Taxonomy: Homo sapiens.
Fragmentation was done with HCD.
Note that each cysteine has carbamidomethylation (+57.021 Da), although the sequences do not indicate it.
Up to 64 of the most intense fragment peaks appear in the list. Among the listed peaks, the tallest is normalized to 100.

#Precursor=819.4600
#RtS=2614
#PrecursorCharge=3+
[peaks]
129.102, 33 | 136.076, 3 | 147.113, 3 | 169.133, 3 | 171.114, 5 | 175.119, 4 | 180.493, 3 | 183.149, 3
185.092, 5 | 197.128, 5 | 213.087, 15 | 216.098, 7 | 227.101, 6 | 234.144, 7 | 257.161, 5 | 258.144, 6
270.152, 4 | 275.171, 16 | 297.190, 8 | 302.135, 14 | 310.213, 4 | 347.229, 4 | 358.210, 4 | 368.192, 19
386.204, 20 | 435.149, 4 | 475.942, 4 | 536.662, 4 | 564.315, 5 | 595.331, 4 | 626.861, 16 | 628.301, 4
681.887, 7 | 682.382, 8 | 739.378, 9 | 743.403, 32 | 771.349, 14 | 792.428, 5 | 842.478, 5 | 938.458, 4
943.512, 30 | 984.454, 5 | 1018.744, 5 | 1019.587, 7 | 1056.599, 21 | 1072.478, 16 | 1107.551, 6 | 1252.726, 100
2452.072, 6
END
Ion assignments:
y1	147.11
y2	234.14
y3	347.23
y7	743.40
y8	842.48
y9	943.51
y10	1056.60
y12	1252.73
y12^2	626.86
y20^2	1019.59
y1-18	129.10
y13-18^2	682.38
internal-PV-28	169.13
internal-IG	171.11
internal-PV	197.13
internal-Q(deam)P	227.10
internal-IGS	258.14
internal-PVL	310.21
Candidate sequences:
#1 PAIHKSIAIGSQ(deam)PVLTVGTTHISK [likely, 80%]
#2 PAIHKSIAIGSQPVLTVGTTHISK with an M+1 precursor [unlikely, 10%]
The 1 Da shift has two readings: isotope or deamidation.
Observed mass: 2455.358 Da